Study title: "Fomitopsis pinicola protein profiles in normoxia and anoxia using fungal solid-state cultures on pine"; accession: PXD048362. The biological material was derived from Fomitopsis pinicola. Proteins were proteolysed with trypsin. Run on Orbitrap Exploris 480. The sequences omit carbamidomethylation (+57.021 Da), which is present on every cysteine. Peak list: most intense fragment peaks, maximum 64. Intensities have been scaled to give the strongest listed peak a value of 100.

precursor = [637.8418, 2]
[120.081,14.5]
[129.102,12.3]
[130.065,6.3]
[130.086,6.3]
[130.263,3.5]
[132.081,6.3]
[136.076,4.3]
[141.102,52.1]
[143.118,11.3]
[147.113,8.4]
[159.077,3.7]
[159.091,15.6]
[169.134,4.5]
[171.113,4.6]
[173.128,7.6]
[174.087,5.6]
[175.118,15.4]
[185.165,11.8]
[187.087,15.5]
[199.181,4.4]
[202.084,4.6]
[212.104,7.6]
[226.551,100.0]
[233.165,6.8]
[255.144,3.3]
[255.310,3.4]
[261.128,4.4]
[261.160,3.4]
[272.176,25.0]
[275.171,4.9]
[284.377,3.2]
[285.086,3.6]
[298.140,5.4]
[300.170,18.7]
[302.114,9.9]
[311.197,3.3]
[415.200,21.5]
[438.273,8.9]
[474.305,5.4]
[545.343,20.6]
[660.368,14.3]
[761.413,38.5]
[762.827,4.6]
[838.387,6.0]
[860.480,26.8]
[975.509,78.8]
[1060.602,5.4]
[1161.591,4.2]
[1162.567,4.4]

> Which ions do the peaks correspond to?
y1 +R = 175.118 | y4 +SVL = 474.305 | y5 +A = 545.343 | y6 +D = 660.368 | y7 +T = 761.413 | y8 +V = 860.480 | y9 +D = 975.509 | y10 +W = 1161.591 | b2 +LW = 300.170 | b3 +D = 415.200 | a2 = 272.176 | int AS = 159.077 | int WD = 302.114 | imm. W = 159.091

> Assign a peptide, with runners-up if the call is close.
LWDVTDASVLR (very strong)